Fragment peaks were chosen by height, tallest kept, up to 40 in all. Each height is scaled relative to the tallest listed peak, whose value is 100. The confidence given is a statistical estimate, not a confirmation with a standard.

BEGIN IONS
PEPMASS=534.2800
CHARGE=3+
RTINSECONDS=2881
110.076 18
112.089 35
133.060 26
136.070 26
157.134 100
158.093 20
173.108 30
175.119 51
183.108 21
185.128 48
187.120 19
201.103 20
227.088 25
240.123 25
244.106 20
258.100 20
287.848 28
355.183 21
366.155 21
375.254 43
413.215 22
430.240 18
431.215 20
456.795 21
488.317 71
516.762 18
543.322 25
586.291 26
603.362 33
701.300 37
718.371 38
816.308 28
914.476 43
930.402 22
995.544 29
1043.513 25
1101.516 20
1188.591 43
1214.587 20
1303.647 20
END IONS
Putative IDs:
1. ALIDQEGRDDLSLR	0.90
Modifications: none
Precursor mass error: -2.2 ppm
Share of listed intensity explained: 35%
From protein: Uncharacterized ACR (Cgl2197, Q79VE6)
Residues: 22-35
Taxon: Corynebacterium glutamicum
Precursor neutral mass: 1599.818 Da
Order not fixed by the main ion series: A1-L2, I3-D4, Q5-R8, L11-L13
Ions assigned: 175.119 y1, 488.317 y4, 718.371 y6, 1188.591 y10, 185.128 b2, 158.093 y1-NH3, 1043.513 y9-NH3, 586.291 y10-NH3^2, 157.134 a2

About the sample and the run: This sample is of Corynebacterium glutamicum ATCC 13032 origin. Sample conditions: strain: ATCC 13032; genotype: wild type; material: cells; medium: glucose minimal medium; time: late exponential phase; treatment: regular iron; dose: 36 µM iron. Digested with trypsin. Data were collected on TripleTOF 6600.